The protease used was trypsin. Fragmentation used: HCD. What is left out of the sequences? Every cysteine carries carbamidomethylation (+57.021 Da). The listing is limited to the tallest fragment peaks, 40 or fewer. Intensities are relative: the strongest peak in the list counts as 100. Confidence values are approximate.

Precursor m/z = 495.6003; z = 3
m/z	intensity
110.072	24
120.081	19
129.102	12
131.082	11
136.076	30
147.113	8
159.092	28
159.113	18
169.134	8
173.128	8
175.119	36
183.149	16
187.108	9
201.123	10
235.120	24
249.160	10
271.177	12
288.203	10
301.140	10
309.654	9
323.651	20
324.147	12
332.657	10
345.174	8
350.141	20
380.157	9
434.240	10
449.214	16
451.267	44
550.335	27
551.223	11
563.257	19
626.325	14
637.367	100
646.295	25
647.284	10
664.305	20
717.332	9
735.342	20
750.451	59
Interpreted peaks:
y1	175.119
y2	288.203
y3	451.267
y4	550.335
y5	637.367
y6	750.451
b2	235.120
b4	449.214
b5	563.257
b6	664.305
b6^2	332.657
b7	735.342
y2-17	271.177
y3-17	434.240
b6-18	646.295
b6-17	647.284
b6-18^2	323.651
b7-18	717.332
int. SV-28	159.113
int. LS-28	173.128
int. SV	187.108
int. LS	201.123
H immonium	110.072
Y immonium	136.076
Peptide candidates:
* PHDVNTALSVYLR | 0.99
Modified residues: none; Formula: C66H105N19O20; Bonds covered: 10 of 12; Neutral mass: 1483.779 Da; Stretches of unproven order: P1-H2, D3-V4